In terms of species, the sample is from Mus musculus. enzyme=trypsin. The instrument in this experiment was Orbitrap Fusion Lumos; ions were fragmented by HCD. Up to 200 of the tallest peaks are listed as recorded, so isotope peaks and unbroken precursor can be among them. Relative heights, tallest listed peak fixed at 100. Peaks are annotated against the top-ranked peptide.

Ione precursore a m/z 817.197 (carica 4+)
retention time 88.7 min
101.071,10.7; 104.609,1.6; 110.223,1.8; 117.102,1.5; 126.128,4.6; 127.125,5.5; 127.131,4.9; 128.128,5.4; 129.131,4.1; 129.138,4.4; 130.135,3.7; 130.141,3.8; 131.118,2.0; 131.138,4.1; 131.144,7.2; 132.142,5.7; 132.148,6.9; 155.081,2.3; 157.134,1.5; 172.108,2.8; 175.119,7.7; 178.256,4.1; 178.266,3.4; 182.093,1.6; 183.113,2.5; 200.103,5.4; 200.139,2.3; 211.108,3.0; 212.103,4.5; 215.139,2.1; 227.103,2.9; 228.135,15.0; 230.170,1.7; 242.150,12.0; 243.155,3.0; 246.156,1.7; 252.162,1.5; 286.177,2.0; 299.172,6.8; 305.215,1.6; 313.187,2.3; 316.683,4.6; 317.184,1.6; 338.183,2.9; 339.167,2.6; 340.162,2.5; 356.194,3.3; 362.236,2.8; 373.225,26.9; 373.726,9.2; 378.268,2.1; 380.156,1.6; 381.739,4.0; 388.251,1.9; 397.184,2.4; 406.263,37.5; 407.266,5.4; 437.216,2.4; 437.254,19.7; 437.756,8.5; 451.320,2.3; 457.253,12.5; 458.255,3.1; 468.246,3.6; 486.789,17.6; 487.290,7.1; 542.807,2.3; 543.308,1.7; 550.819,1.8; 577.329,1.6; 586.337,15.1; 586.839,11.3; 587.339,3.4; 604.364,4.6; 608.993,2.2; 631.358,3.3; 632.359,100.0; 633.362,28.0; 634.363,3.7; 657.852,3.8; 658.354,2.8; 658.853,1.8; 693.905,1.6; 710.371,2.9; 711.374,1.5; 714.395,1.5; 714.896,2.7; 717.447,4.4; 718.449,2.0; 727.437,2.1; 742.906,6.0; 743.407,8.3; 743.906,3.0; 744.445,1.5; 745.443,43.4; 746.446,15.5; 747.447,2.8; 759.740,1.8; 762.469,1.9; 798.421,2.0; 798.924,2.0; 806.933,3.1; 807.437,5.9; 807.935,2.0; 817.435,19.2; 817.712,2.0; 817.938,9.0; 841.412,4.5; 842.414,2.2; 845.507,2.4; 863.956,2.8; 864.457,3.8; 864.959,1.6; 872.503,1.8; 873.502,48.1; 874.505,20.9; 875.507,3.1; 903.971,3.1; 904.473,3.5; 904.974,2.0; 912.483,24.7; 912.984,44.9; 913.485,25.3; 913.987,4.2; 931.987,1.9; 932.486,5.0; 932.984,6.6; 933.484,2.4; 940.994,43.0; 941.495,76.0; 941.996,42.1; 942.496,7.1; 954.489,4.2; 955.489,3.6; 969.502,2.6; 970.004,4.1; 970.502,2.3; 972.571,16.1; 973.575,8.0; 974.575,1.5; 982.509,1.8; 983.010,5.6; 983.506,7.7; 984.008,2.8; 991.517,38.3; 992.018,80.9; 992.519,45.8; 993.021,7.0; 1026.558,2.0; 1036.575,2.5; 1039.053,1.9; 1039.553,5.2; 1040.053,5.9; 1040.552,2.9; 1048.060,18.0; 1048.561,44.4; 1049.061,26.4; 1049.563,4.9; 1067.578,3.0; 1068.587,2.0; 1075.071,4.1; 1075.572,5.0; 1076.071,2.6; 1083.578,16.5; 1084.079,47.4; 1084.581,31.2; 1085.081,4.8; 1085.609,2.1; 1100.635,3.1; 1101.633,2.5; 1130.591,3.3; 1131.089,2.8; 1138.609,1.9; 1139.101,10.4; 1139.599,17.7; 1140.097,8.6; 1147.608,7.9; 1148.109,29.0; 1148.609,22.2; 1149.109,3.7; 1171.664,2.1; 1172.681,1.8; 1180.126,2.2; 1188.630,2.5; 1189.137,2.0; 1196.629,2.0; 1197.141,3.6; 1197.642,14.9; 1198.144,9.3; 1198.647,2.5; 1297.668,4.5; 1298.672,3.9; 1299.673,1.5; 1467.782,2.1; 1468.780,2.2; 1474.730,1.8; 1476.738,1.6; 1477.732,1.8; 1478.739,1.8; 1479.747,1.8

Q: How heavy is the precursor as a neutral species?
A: In daltons, 3264.759, from (m/z − 1.00728) × 4.

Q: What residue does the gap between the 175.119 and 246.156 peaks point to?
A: Taking the difference yields 71.037, in agreement with alanine (A), residue mass 71.037.

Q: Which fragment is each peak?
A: 175.12 y_1; 246.16 y_2; 457.25 y_4; 542.81 y_9^2; 657.85 y_11^2; 714.40 y_12^2; 742.91 y_13^2; 806.93 y_14^2; 863.96 y_15^2; 912.48 y_16^2; 940.99 y_17^2; 991.52 y_18^2; 1048.06 y_19^2; 1083.58 y_20^2; 1147.61 y_21^2; 1197.14 y_22^2; 406.26 b_1; 632.36 b_3; 745.44 b_4; 873.50 b_5; 972.57 b_6; 1100.64 b_7; 1171.66 b_8; 710.37 y_6-17; 841.41 y_7-17; 954.49 y_8-17; 1067.58 y_9-17; 1196.63 y_10-17; 1297.67 y_11-17; 1467.78 y_13-17; 903.97 y_16-17^2; 931.99 y_17-18^2; 932.49 y_17-17^2; 982.51 y_18-18^2; 983.01 y_18-17^2; 1039.05 y_19-18^2; 1039.55 y_19-17^2; 1075.07 y_20-17^2; 1138.61 y_21-18^2; 1139.10 y_21-17^2; 1188.63 y_22-17^2; 727.44 b_4-18; 378.27 a_1; 604.36 a_3; 717.45 a_4; 845.51 a_5; 155.08 int GP; 172.11 int QA-28; 200.10 int QA; 200.14 int QV-28; 212.10 int PN; 215.14 int LT; 227.10 int PE; 228.14 int QV; 242.15 int IQ; 286.18 int ALT; 299.17 int VQA; 313.19 int QAL; 340.16 int PNQ; 356.19 int QVQ; 397.18 int GPNQ; 468.25 int PEIQ; 101.07 Q immonium; 305.22 intact tag; 126.13 reporter; 127.13 reporter; 127.13 reporter; 128.13 reporter; 129.13 reporter; 129.14 reporter; 130.14 reporter; 130.14 reporter; 131.14 reporter; 131.14 reporter; 132.14 reporter; 132.15 reporter; 243.16 int IQ 13C; 407.27 b_1 13C; 458.26 y_4 13C; 543.31 y_9^2 13C; 633.36 b_3 13C; 634.36 b_3 13C2; 658.35 y_11^2 13C; 658.85 y_11^2 13C2; 711.37 y_6-17 13C; 718.45 a_4 13C; 743.41 y_13^2 13C; 743.91 y_13^2 13C2; 746.45 b_4 13C; 747.45 b_4 13C2; 807.44 y_14^2 13C; 807.94 y_14^2 13C2; 842.41 y_7-17 13C; 864.46 y_15^2 13C; 864.96 y_15^2 13C2; 874.51 b_5 13C; 875.51 b_5 13C2; 904.47 y_16-17^2 13C; 904.97 y_16-17^2 13C2; 912.98 y_16^2 13C; 913.49 y_16^2 13C2; 913.99 y_16^2 13C3; 932.98 y_17-17^2 13C; 933.48 y_17-17^2 13C2; 941.50 y_17^2 13C; 942.00 y_17^2 13C2; 942.50 y_17^2 13C3; 955.49 y_8-17 13C; 973.58 b_6 13C; 974.58 b_6 13C2; 983.51 y_18-17^2 13C; 984.01 y_18-17^2 13C2; 992.02 y_18^2 13C; 992.52 y_18^2 13C2; 993.02 y_18^2 13C3; 1040.05 y_19-17^2 13C; 1040.55 y_19-17^2 13C2; 1048.56 y_19^2 13C; 1049.06 y_19^2 13C2; 1049.56 y_19^2 13C3; 1068.59 y_9-17 13C; 1075.57 y_20-17^2 13C; 1076.07 y_20-17^2 13C2; 1101.63 b_7 13C; 1139.60 y_21-17^2 13C; 1140.10 y_21-17^2 13C2; 1189.14 y_22-17^2 13C; 1298.67 y_11-17 13C; 1299.67 y_11-17 13C2; 1468.78 y_13-17 13C

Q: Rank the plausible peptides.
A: [+304.2071]-TPEIQVQALTGPNQGITEILMNRPNAR
Conf.: high